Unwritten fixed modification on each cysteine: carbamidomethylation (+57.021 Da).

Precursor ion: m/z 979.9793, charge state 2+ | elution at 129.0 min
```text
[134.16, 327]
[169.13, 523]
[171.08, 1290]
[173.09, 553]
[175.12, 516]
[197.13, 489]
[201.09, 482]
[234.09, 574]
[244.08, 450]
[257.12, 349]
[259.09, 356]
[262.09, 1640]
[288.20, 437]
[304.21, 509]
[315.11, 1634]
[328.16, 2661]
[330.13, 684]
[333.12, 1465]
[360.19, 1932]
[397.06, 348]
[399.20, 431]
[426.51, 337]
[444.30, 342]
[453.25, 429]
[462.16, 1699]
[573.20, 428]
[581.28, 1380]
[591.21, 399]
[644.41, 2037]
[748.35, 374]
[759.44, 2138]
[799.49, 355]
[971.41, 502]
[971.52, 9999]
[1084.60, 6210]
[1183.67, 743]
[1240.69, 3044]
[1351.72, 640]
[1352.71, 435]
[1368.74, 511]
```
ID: CTAEEQGVLPDDLSGVIR
Reliability: 99%
Chemical formula: C81H135N23O31S
Monoisotopic mass: 1957.9415 Da
Precursor error: +1.3 ppm
Matched intensity: 75%
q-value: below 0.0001
From protein: Guanine nucleotide-binding protein G(i) subunit alpha-2 (GNAI2, P04899)
Residues: 112-129
Precursor neutral mass: 1957.944 Da
Specificity: one end was not made by the enzyme
Order not fixed by the main ion series: C1-T2, P10-D11, L13-S14, G15-V16
Marked peaks: 173.09 (TA internal); 175.12 (y1); 201.09 (AE internal); 234.09 (a2); 244.08 (b2-H2O); 259.09 (EE internal); 262.09 (b2); 288.20 (y2); 315.11 (b3-H2O); 330.13 (AEE internal); 333.12 (b3); 444.30 (y4); 462.16 (b4); 573.20 (b5-H2O); 591.21 (b5); 644.41 (y6); 759.44 (y7); 971.41 (b9-NH3); 971.52 (y9); 1084.60 (y10); 1183.67 (y11); 1240.69 (y12); 1351.72 (y13-NH3); 1368.74 (y13)

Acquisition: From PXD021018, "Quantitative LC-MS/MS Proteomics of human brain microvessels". The sample under study is from Homo sapiens. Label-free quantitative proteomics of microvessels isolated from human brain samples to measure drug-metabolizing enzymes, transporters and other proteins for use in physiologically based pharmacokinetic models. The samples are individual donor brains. Sample conditions: material: brain microvessels; extract: tryptic peptides (FASP). Digestion of the proteins employed trypsin. Measured on Q Exactive HF (HCD).